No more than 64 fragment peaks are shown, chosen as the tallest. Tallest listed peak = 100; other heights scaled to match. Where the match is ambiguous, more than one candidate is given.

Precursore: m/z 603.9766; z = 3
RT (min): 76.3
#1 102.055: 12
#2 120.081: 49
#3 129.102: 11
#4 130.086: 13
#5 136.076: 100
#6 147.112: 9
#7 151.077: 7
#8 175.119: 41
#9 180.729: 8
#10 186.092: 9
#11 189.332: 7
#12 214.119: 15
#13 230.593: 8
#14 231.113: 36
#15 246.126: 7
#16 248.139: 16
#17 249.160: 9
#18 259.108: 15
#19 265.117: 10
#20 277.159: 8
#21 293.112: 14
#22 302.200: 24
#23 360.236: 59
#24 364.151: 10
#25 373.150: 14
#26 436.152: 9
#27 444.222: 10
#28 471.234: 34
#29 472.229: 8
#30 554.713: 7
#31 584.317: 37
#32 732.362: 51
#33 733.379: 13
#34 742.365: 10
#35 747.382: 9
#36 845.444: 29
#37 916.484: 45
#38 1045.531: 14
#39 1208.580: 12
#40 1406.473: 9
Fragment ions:
y(1) +R 175.12
y(3) +GK 360.24
y(6) +EQD 732.36
y(7) +L 845.44
y(8) +A 916.48
y(9) +E 1045.53
y(10) +Y 1208.58
b(2)-NH3 259.11
b(4)-NH3 373.15
b(5)-H2O 471.23
b(6)-H2O 584.32
b(7)-H2O 747.38
a(2) 248.14
internal GGV 214.12
internal YE-CO 265.12
internal YE 293.11
internal YEA 364.15
E immonium 102.06
F immonium 120.08
Y immonium 136.08
Peptide call: QFGGVIYEALEQDGKR
Conf.: probable
Alternative assignments: none close
PTMs: none
Molecular formula: C80H124N22O26
Error: +1.2 ppm
Intensity explained: 72%
Bond coverage: 7 of 15
Source protein: ATP synthase subunit b (PHATR_43841, B5Y4I1)
Observed mass: 1808.908 Da
Order not shown by the fragments: Q1-I6, E11-D13, G14-K15

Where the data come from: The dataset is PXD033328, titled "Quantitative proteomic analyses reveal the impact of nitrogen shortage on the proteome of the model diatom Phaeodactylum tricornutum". In terms of species, the sample is from Phaeodactylum tricornutum. Experimental condition: strain: Pt1 CCMP2561; material: cells; time: 7 days. The proteins had been digested by trypsin. Instrument = Q Exactive HF; fragmentation = HCD.